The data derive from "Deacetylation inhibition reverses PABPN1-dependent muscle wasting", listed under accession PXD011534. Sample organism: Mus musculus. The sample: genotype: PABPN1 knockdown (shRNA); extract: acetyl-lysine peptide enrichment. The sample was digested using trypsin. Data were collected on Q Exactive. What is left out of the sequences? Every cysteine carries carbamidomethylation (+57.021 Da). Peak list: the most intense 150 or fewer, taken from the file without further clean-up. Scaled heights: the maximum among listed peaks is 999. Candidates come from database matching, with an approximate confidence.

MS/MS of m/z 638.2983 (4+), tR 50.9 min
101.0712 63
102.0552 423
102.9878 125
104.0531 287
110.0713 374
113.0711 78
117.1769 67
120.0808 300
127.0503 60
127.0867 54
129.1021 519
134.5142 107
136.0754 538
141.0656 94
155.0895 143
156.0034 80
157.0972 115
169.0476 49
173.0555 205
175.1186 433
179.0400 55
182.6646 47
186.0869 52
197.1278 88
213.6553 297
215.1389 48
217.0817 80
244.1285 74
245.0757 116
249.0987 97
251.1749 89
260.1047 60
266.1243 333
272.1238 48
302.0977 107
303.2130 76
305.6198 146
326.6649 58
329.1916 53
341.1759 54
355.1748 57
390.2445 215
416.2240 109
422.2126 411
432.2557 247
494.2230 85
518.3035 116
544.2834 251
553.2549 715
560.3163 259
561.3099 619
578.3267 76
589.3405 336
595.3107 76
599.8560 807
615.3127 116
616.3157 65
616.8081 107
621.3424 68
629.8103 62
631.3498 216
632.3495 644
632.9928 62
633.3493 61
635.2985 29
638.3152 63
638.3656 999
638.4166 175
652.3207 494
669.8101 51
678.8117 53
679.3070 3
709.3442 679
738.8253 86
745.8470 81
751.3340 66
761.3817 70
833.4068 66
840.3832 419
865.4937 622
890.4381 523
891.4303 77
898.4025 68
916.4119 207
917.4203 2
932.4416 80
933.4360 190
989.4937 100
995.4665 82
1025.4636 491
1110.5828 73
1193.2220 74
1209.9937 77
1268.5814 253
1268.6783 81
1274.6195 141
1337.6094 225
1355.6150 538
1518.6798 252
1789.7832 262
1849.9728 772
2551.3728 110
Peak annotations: none made
Interpretation: no confident match
Measured neutral mass: 2549.164 Da